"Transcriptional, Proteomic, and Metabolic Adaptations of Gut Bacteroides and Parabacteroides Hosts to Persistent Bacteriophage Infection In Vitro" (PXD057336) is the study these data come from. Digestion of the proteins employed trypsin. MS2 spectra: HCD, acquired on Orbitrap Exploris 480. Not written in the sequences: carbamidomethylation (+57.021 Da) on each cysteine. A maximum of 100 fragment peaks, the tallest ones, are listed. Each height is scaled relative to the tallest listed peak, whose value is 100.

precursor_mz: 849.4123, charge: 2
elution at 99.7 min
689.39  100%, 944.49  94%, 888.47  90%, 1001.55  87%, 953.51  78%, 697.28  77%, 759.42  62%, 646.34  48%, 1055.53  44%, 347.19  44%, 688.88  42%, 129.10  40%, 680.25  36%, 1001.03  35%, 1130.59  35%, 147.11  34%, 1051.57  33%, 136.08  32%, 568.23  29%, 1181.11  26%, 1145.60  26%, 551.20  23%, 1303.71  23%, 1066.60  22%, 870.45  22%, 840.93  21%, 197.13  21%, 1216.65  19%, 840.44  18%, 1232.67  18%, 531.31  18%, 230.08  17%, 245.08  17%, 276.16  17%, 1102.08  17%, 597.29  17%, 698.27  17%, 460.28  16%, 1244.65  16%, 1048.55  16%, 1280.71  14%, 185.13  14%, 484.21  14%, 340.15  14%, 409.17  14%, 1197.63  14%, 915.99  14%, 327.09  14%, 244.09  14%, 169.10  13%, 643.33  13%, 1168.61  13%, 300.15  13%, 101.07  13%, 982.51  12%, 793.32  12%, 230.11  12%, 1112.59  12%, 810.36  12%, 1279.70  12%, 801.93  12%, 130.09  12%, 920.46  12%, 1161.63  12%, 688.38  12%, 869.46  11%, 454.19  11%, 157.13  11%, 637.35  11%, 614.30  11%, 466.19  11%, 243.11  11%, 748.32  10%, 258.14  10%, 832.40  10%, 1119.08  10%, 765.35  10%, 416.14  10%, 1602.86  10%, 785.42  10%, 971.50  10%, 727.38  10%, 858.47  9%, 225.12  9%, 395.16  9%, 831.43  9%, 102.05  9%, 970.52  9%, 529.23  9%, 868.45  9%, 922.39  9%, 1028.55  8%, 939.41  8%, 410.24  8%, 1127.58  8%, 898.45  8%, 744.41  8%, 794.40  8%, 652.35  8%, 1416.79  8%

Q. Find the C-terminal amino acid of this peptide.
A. Residue: lysine (K).

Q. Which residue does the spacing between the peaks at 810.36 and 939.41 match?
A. The gap equals 129.05 and corresponds to glutamate (E), which has a residue mass of 129.04.

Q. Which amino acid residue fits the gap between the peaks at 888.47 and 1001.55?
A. A gap of 113.08 fits leucine or isoleucine (L/I), residue mass 113.08.

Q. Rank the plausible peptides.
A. (pyro)-QIDNNELEIDALAEK, firm, 99%

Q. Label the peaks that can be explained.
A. 101.07 = imm Q | 102.05 = imm E | 129.10 = y(1)-H2O | 130.09 = y(1)-NH3 | 147.11 = y(1) | 197.13 = a(2) | 225.12 = b(2) | 258.14 = y(2)-H2O | 276.16 = y(2) | 300.15 = internal IDA | 340.15 = b(3) | 347.19 = y(3) | 454.19 = b(4) | 460.28 = y(4) | 531.31 = y(5) | 551.20 = b(5)-NH3 | 568.23 = b(5) | 646.34 = y(6) | 680.25 = b(6)-NH3 | 697.28 = b(6) | 759.42 = y(7) | 810.36 = b(7) | 870.45 = y(8)-H2O | 888.47 = y(8) | 939.41 = b(8) | 1001.55 = y(9) | 1112.59 = y(10)-H2O | 1130.59 = y(10)

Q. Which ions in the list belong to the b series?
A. b2, b3, b4, b5, b6, b7 and b8.

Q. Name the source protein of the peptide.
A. Exodeoxyribonuclease VII small subunit (BILFYP9_04763, A0A6N2XG60, Bacteroides intestinalis), residues 23 to 37 (not unique: other genes encoding it, 2).

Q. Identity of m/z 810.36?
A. m/z 810.36 represents b(7), namely the first 7 residues (QIDNNEL), charge 1+.